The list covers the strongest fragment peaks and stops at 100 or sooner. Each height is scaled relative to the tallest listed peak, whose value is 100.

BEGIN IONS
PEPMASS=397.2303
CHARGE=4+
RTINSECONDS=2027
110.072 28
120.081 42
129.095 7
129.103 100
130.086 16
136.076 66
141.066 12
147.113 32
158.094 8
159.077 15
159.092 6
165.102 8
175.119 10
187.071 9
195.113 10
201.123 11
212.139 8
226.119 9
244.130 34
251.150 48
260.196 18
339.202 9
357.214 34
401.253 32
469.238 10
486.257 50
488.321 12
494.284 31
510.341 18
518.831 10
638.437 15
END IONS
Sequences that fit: {"KDLEIGEYKIHLK": "secure, 99%"}
Modifications: none; Molecular formula: C73H120N18O21; Calculated monoisotopic mass: 1584.8875 Da; Precursor error: +2.9 ppm; Cleavages seen: 9 of 12; Taxon: Mus musculus; Observed mass: 1584.892 Da
Fragment ions:
147.113	y1
260.196	y2
510.341	y4
638.437	y5
401.253	y6++
494.284	y8++
244.130	b2
357.214	b3
486.257	b4
129.103	y1-H2O
130.086	y1-NH3
226.119	b2-H2O
339.202	b3-H2O
159.077	int GE-CO
187.071	int GE
251.150	int IH
110.072	imm(H)
136.076	imm(Y)

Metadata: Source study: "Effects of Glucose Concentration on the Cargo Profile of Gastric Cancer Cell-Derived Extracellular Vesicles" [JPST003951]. Organism of origin: Mus musculus. Recorded for this sample: strain: GAN-KP gastric cancer cells; material: extracellular vesicles from conditioned medium. Protein digestion was performed with trypsin. These spectra were measured on Q Exactive.